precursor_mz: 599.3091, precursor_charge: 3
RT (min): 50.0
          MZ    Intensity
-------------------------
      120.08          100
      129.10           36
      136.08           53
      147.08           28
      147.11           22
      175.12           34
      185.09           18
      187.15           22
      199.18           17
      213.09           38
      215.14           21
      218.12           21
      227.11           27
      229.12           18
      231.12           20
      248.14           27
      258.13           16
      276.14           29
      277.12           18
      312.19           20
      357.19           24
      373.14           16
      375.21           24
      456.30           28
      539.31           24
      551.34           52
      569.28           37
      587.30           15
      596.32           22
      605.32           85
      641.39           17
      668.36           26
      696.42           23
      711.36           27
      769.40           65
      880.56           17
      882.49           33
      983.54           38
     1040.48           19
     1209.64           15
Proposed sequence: QFVPDPETLTENIHR (99%)
PTMs: none; Cleavages seen: 10 of 14; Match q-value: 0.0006; Protein match: asparagine synthase (glutamine-hydrolyzing) (asnB, A0AAW9JPU1); Protein's organism: Carnobacterium maltaromaticum; Neutral mass: 1794.905 Da; Termini: one end was not made by the enzyme
Assigned peaks: [(120.08, "Imm-F"), (605.32, "y(10)++"), (769.40, "y(6)"), (213.09, "int(PD)"), (983.54, "y(8)"), (569.28, "b(5)-H2O"), (175.12, "y(1)"), (882.49, "y(7)"), (276.14, "b(2)"), (248.14, "a(2)"), (711.36, "y(12)++"), (227.11, "int(PE)"), (668.36, "y(5)"), (375.21, "b(3)"), (357.19, "b(3)-H2O"), (539.31, "y(4)"), (187.15, "int(TL-CO)"), (596.32, "y(10)-H2O++"), (215.14, "int(TL)"), (312.19, "y(2)"), (185.09, "int(PD-CO)"), (258.13, "b(2)-H2O"), (1209.64, "y(10)")]

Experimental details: Conditions of this sample: material: bacterial cells; medium: meat simulation medium; time: exponential growth phase. The protein sample was treated with trypsin for digestion. Spectra were recorded on Q Exactive HF-X using HCD fragmentation.